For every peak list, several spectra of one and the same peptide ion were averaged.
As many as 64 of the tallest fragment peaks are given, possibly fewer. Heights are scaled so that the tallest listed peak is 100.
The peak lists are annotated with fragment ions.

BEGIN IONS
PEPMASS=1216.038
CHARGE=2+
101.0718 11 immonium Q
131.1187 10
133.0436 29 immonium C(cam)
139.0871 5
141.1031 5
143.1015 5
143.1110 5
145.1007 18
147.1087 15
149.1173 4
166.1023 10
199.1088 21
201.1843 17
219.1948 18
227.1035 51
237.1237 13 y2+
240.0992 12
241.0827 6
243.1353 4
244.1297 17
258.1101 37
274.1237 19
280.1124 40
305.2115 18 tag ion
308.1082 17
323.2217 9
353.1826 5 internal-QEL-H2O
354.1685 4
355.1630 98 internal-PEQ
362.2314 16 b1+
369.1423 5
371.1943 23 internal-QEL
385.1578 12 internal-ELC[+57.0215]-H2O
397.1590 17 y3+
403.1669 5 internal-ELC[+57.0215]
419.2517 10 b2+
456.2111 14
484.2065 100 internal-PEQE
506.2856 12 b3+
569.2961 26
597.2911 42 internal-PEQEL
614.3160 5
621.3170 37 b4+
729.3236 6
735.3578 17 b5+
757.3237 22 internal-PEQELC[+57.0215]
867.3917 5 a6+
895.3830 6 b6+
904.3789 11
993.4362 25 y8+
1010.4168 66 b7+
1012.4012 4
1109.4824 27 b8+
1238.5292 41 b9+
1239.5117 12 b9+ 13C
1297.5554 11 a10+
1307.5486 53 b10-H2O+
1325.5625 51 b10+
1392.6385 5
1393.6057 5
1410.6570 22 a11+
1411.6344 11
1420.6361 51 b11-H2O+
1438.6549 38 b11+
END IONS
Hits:
* [+304.2054]-GGSDNC[+57.0215]DVESIPEQELC[+57.0215]FA (99%)
Molecular formula: C93[13C]7H155N26[15N]O39S2; Monoisotopic mass: 2430.0622 Da; Backbone bonds with an ion: 13 of 18; Protein's organism: Escherichia coli; Order not fixed by the main ion series: P12-L16, F18-A19

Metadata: Derived from Escherichia coli. The fragmentation method was HCD.